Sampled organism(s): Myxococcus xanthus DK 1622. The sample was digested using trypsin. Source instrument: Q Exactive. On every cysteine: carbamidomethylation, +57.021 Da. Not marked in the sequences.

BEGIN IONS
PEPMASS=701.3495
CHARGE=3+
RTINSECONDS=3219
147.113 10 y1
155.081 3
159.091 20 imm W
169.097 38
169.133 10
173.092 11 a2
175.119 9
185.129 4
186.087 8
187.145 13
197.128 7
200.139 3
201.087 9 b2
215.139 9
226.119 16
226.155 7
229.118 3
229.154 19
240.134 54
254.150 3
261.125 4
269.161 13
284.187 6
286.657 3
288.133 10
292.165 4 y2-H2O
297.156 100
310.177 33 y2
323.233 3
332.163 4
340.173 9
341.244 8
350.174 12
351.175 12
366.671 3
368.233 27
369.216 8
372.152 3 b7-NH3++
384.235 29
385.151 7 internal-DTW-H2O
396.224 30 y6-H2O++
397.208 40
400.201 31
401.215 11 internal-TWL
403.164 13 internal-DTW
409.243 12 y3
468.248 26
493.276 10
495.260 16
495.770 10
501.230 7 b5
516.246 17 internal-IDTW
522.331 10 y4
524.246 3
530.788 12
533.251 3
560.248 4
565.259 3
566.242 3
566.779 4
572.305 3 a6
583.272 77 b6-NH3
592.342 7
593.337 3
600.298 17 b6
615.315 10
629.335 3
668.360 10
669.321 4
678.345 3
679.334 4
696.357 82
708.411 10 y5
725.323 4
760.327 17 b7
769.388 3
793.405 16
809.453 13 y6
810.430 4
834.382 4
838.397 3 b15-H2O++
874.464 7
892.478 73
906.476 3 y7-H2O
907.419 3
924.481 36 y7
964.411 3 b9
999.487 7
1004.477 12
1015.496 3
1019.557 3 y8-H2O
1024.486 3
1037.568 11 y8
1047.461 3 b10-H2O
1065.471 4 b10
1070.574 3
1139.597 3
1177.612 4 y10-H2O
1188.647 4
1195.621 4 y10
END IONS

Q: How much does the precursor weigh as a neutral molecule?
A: A neutral mass of 2101.027 Da follows from (m/z − 1.00728) × 3.

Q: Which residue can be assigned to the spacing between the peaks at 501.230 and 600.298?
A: A residue mass of 99.068, that of valine (V), matches the observed gap of 99.068.

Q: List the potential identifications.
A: AEKGDVCFGTIDTWLVYK [almost certain]